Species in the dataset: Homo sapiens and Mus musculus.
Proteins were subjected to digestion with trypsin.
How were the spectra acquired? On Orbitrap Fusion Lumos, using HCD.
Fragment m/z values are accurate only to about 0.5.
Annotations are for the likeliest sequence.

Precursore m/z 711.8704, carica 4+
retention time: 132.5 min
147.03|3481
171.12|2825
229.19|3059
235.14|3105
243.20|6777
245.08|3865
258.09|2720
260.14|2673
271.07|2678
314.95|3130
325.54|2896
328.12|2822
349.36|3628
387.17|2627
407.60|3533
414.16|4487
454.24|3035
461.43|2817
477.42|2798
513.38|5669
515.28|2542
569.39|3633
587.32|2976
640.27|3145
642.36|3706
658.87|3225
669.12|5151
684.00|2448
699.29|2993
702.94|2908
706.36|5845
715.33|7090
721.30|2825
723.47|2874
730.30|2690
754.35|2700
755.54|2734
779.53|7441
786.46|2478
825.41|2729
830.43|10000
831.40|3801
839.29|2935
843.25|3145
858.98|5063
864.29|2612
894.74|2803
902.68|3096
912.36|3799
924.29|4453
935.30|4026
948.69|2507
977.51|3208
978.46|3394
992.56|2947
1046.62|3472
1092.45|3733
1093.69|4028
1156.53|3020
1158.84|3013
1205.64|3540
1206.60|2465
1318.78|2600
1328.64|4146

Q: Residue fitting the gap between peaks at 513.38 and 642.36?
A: Peak-to-peak difference 128.98; matches glutamate (E), residue mass 129.04.

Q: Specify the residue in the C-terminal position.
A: That is lysine (K).

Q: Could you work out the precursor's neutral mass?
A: 2843.452 Da, the result of (m/z minus 1.00728) times 4.

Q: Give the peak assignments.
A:
y1	147.03
y2	260.14
y5	587.32
y6	715.33
y7	830.43
y8	977.51
y9	1092.45
y10	1205.64
y11	1318.78
b2	171.12
b4	414.16
b5	513.38
b6	642.36
b11	1156.53
b13++	699.29
y5-H2O	569.39
b8-NH3	825.41
a3	271.07
y7 M+1	831.40
y10 M+1	1206.60

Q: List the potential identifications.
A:
#1 AVQDVESLSNLIQEILDFDQAQQIK	99%

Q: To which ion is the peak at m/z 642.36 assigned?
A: The m/z 642.36 peak is b6, meaning the first 6 residues (AVQDVE), charge 1+.